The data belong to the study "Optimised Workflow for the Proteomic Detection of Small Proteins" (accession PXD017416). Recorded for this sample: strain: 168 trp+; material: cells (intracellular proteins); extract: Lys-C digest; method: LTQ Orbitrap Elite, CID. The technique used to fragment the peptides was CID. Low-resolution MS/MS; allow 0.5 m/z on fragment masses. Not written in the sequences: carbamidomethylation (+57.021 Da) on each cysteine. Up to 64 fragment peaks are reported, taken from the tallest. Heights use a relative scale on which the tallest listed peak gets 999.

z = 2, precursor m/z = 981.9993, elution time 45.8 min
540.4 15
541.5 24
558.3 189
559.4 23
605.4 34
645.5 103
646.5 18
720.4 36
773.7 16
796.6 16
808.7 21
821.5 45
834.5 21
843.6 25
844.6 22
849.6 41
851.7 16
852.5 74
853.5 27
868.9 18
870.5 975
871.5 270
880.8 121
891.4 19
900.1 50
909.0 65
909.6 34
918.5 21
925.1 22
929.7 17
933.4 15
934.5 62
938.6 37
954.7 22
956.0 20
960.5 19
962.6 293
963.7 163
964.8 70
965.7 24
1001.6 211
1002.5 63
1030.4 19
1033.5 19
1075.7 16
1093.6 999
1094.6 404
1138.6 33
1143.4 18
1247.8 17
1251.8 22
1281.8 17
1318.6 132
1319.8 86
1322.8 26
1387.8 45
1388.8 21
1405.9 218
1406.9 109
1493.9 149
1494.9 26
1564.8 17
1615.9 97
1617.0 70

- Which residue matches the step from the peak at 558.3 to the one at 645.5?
  The observed gap, 87.2, agrees with the residue mass of serine (S), 87.0.

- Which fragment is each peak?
  y_6 558.3
y_7 +S 645.5
y_10 +PGA 870.5
y_11 +M 1001.6
y_14 +HAI 1322.8
b_8 849.6
b_9 +I 962.6
b_10 +M 1093.6
b_13 +PGA 1318.6
b_14 +S 1405.9
b_16 +PI 1615.9
b_18^2+ +GS 880.8
y_6-NH3 541.5
b_10-H2O 1075.7
b_14-H2O 1387.8
a_8 821.5
y_6 isotope 559.4
y_7 isotope 646.5
y_10 isotope 871.5
b_9 isotope 963.7
y_11 isotope 1002.5
b_10 isotope 1094.6
b_13 isotope 1319.8
b_14 isotope 1406.9
b_16 isotope 1617.0

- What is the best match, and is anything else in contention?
  LEELGVHAIMPGASPIGSGQ 99%

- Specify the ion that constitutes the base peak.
  mz=1093.6; ion=b_10; description=the first 10 residues (LEELGVHAIM), charge 1+

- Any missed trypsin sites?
  No site was missed.